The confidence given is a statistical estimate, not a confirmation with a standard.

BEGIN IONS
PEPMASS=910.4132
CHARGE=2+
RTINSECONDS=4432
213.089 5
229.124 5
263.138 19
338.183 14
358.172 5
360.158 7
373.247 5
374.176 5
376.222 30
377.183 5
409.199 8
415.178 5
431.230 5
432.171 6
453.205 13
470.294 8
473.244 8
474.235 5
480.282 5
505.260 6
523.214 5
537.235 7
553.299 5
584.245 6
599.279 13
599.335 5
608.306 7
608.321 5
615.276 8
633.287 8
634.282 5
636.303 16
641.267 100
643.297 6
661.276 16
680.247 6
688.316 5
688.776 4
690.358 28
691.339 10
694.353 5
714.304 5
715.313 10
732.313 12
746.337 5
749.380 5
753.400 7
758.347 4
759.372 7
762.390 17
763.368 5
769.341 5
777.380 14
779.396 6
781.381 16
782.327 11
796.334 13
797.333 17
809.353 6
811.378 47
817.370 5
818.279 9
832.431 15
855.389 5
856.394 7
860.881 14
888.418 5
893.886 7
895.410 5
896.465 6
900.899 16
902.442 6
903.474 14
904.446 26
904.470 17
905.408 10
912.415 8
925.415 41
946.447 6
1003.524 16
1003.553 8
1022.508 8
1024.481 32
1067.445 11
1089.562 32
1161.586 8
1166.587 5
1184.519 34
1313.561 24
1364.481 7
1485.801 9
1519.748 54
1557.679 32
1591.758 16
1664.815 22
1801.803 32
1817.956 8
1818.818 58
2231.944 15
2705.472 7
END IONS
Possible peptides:
#1 VYLMEC(cam)VNGIGMDYR (very strong)
Mods: carbamidomethylation on C6
Chemical formula: C78H122N20O24S3
Monoisotopic mass: 1818.8103 Da
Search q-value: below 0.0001
Neutral mass: 1818.812 Da
Stretches of unproven order: G9-I10, Y14-R15
Labelled peaks: {"263.14": "b2", "338.18": "y2", "374.18": "internal-LME", "376.22": "b3", "453.21": "y3", "537.24": "internal-YLME", "584.25": "y4", "608.31": "a5", "636.30": "b5", "641.27": "y5", "796.33": "b6", "811.38": "y7", "860.88": "y14 2+", "895.41": "b7", "925.42": "y8", "1024.48": "y9", "1184.52": "y10", "1313.56": "y11", "1557.68": "y13"}

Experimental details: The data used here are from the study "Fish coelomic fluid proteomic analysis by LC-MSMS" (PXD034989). The sample was digested using trypsin. Mass spectrometer: timsTOF Pro.